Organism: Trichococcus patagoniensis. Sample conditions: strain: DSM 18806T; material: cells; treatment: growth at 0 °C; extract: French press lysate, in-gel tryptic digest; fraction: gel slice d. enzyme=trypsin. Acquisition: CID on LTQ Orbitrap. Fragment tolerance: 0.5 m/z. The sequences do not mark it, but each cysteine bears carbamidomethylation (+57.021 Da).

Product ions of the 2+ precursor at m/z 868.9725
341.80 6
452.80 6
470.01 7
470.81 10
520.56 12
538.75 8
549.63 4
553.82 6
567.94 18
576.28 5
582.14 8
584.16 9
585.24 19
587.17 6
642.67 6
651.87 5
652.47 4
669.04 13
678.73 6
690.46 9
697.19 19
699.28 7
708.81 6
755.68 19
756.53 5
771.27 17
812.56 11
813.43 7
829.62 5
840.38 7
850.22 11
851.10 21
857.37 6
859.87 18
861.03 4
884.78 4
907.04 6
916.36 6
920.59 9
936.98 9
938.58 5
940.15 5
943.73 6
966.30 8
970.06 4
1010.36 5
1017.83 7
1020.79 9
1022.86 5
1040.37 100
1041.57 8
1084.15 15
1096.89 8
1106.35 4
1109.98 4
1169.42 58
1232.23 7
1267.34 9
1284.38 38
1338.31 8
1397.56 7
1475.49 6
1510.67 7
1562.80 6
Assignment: LLLLDEPTASVDAHSR
P(correct): 99%
PTMs: none
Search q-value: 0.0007
Protein: Zinc transport system ATP-binding protein (C8U37_10215, A0A2T5IQ06)
Position in protein: 160-175
Organism: Trichococcus patagoniensis
Observed mass: 1735.930 Da
Order taken from the database: P7-A9, S10-D12, A13-H14
Ions assigned: 1040.37 y10 | 1169.42 y11 | 1284.38 y12 | 585.24 y5 or y11++ | 697.19 b6 | 755.68 y14++ | 859.87 p-H2O++ | 567.94 b5 or y5-NH3 | 771.27 y7 | 520.56 y10++ | 812.56 y15++ | 1267.34 b12 or y12-NH3 | 966.30 b9 | 1041.57 y10 M+1 | 1397.56 y13 | 699.28 y13++ | 470.01 y4 | 1510.67 y14 | 1475.49 b14 | 1562.80 b15 | 642.67 y12++